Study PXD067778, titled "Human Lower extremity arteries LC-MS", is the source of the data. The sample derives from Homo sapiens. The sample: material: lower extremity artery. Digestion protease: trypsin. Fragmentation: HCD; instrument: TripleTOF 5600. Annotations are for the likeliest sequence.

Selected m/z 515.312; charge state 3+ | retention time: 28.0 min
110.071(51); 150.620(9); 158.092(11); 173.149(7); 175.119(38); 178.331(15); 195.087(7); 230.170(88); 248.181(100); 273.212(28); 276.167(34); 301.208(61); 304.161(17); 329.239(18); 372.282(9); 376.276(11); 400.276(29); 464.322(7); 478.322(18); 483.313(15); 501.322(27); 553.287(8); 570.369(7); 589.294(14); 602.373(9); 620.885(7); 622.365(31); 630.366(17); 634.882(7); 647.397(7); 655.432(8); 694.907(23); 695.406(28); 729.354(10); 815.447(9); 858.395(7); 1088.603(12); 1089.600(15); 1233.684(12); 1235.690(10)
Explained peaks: y1 +R = 175.12, y2 +T = 276.17, y5 +PSE = 589.29, y9++ = 622.37, b1 +[TMT6plex]-A = 301.21, b5++ = 478.32, b7++ +PS = 570.37, b8++ +E = 634.88, y1-NH3 = 158.09, a1 = 273.21, internal PTVK[TMT6plex] = 655.43, intact tag = 230.17
Likeliest peptide: [TMT6plex]-APTVK[TMT6plex]PSETR
Estimated confidence: 0.99
Also possible: none in contention
Protein match: Titin (TTN, Q8WZ42) | Measured neutral mass: 1542.914 Da | Residues the ladder does not order: P2-K5, P6-S7